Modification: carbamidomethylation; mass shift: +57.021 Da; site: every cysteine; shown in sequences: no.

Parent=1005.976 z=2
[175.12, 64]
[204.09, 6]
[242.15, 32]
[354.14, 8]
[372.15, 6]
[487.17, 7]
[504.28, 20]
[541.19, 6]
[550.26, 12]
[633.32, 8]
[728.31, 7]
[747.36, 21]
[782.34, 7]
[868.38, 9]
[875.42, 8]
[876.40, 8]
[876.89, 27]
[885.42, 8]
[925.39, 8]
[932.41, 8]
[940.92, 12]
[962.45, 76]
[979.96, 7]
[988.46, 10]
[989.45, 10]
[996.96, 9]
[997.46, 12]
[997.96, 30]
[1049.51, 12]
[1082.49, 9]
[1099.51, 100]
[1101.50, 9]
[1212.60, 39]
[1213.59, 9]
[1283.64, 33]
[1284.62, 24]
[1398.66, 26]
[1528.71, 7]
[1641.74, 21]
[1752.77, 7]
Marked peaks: y1 +R (175.12), y4 +TLD (504.28), y5 +E (633.32), y6 +N (747.36), y7 +Q (875.42), y8 +S (962.45), y9 +H (1099.51), y9++ (550.26), y10 +L (1212.60), y11 +A (1283.64), y12 +D (1398.66), y14 +NE (1641.74), b2 +LQ (242.15), b6 (728.31), b9 +ALH (1049.51), y9-NH3 (1082.49), y15-NH3 (1752.77), y15-H2O++ (876.40), y15-NH3++ (876.89), y16-NH3++ (940.92), b7-NH3 (782.34), precursor-H2O++ (996.96), precursor-NH3++ (997.46), internal QNE-H2O (354.14), internal QNE (372.15)
Candidates:
  LQQNEDALHSQNETLDR - 0.99
Mods: none | Molecular formula: C81H131N27O33 | Bonds covered: 12 of 16 | Source protein: Vesicle transport v-SNARE N-terminal domain-containing protein (PTTT1_LOCUS16438, A0A8J9S445) | Precursor neutral mass: 2009.937 Da | Stretches of unproven order: L1-Q2, N4-E5, T14-D16

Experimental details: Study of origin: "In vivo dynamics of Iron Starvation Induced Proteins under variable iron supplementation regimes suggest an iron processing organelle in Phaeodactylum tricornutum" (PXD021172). Species sampled: Phaeodactylum tricornutum. The sample: material: cells. Proteolysis: trypsin. Source instrument: Q Exactive Plus.